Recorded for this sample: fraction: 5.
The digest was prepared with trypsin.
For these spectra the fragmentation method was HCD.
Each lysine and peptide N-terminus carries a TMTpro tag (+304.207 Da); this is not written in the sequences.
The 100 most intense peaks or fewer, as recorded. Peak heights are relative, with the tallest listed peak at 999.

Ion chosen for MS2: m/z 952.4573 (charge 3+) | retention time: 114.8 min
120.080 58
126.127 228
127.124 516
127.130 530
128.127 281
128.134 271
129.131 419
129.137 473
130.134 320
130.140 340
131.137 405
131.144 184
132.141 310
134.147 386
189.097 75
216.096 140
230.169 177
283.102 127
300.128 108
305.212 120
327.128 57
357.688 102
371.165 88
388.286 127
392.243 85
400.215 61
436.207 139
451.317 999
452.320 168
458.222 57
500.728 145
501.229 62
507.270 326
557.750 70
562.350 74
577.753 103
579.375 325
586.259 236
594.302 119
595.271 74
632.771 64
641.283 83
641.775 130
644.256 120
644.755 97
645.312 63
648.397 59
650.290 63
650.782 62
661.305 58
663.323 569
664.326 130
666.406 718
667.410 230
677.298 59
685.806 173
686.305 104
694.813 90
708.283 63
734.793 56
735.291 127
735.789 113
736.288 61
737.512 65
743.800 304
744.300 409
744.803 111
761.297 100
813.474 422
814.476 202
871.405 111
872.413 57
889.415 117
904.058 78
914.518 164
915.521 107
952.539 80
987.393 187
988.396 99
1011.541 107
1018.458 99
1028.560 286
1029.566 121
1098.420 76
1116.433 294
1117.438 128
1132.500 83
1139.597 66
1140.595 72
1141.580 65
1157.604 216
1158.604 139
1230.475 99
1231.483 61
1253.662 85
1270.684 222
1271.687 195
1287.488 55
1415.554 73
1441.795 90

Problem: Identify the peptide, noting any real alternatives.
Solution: SDSS[Phospho]PEENGQAVLENTFSQK
Match confidence: high

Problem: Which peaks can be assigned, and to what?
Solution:
451.317 → y1
666.406 → y3
663.323 → b4-98
127.130 → reporter
127.124 → reporter
129.137 → reporter
813.474 → y4
129.131 → reporter
131.137 → reporter
134.147 → reporter
130.140 → reporter
507.270 → b2
579.375 → y2
130.134 → reporter
132.141 → reporter
1116.433 → b7
1028.560 → y6
128.127 → reporter
128.134 → reporter
667.410 → y3 iso1
126.127 → reporter
1270.684 → y8
1157.604 → y7
814.476 → y4 iso1
1271.687 → y8 iso1
987.393 → b6
131.144 → reporter
452.320 → y1 iso1
914.518 → y5
216.096 → int(NT)
1158.604 → y7 iso1
664.326 → b4-98 iso1
1117.438 → b7 iso1
1029.566 → y6 iso1
305.212 → whole tag
594.302 → b3
889.415 → b6-98
300.128 → int(NGQ)
915.521 → y5 iso1
1011.541 → y6-17
761.297 → b4
1018.458 → b7-98
1230.475 → b8
988.396 → b6 iso1
371.165 → int(NGQA)
392.243 → b1
1253.662 → y8-17
1132.500 → b8-98
1098.420 → b7-18
562.350 → y2-17
1415.554 → b10
1140.595 → y7-18 iso1
1139.597 → y7-18
1231.483 → b8 iso1
648.397 → y3-18
120.080 → imm F
458.222 → int(LENT)
1287.488 → b9